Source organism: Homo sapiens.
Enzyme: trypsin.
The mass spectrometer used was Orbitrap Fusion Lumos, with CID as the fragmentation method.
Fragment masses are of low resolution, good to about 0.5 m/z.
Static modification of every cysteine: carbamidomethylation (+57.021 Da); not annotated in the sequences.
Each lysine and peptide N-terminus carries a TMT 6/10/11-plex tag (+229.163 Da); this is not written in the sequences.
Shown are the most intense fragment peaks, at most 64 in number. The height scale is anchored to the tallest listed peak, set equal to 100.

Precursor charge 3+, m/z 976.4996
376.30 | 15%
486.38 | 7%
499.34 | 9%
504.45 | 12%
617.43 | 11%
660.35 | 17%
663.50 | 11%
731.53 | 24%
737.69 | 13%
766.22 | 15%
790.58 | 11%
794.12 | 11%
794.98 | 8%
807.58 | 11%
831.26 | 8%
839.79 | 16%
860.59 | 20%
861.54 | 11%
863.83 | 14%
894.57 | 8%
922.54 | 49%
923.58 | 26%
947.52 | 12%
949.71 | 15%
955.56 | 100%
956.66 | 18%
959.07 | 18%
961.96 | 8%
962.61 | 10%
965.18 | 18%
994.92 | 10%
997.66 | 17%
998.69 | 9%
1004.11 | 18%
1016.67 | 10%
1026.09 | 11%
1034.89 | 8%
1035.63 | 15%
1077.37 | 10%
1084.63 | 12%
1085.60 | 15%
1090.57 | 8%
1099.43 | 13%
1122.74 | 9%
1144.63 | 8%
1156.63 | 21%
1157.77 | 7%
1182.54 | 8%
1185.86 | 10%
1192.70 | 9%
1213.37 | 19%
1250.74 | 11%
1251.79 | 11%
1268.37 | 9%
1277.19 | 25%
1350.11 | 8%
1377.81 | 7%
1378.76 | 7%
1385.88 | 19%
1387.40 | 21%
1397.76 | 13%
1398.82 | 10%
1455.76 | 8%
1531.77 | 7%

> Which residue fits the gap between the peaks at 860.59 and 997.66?
Observed difference: 137.07. Matching residue: histidine (H). Residue mass: 137.06.

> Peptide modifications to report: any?
No, none to report.

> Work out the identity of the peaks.
- y1, 376.30
- y2, 504.45
- y3, 617.43
- y4, 731.53
- y5, 860.59
- y6, 997.66
- y6^2, 499.34
- y7, 1084.63
- y11^2, 737.69
- y12^2, 766.22
- y13^2, 839.79
- b4, 660.35
- b5, 807.58
- b7, 1035.63
- b8, 1122.74
- b9, 1250.74
- b10, 1397.76
- b17^2, 1034.89
- y2-H2O, 486.38
- y11-H2O, 1455.76
- a6 or y14-H2O^2, 894.57
- b6 or b15^2, 922.54
- y5 M+1, 861.54
- y6 M+1, 998.69
- b10 M+1, 1398.82

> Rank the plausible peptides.
* DTTLFDLSQFGSSNTSHENLQK, confident, 99%

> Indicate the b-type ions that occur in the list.
b4, b5, b7, b8, b9, b10 and b17.

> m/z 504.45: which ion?
It is y2 at m/z 504.45: the last 2 residues (QK), charge 1+.

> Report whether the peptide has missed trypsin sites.
None present.

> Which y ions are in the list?
y1, y2, y3, y4, y5, y6, y7, y11, y12 and y13.